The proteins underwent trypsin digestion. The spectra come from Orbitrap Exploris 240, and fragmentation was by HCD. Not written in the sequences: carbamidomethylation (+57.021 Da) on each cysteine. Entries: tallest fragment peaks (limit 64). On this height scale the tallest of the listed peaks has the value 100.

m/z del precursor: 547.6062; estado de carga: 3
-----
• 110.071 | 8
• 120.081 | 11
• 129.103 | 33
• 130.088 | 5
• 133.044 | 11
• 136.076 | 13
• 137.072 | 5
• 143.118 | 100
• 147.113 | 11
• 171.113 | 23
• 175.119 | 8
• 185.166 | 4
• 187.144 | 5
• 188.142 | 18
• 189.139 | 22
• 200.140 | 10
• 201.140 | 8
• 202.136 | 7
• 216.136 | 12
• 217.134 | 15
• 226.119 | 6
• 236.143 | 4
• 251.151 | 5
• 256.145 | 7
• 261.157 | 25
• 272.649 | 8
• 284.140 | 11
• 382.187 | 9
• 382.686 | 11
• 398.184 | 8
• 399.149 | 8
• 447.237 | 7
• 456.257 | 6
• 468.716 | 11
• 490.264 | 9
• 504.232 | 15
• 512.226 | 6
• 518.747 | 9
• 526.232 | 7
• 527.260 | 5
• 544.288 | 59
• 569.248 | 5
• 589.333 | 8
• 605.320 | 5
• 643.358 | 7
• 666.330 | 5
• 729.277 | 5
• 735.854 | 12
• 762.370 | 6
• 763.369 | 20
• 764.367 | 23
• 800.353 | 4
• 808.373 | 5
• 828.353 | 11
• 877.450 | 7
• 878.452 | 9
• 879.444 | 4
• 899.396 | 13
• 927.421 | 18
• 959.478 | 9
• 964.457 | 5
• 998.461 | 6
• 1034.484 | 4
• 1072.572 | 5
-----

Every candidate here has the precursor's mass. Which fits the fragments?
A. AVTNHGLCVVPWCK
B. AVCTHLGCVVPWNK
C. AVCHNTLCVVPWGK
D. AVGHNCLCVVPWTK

B, AVCTHLGCVVPWNK.

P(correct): 99%
Interpreted peaks:
- 110.071: imm H
- 129.103: y1-H2O
- 130.088: y1-NH3
- 133.044: imm C(cam)
- 143.118: a2
- 147.113: y1
- 171.113: b2
- 251.151: int HL
- 256.145: int PW-CO
- 261.157: y2
- 272.649: y4(2+)
- 284.140: int PW
- 398.184: int PWN
- 447.237: y3
- 527.260: y4-NH3
- 544.288: y4
- 569.248: b5
- 605.320: y10(2+)
- 643.358: y5
- 735.854: y12(2+)
- 899.396: b8
- 959.478: y8
- 998.461: b9
- 1072.572: y9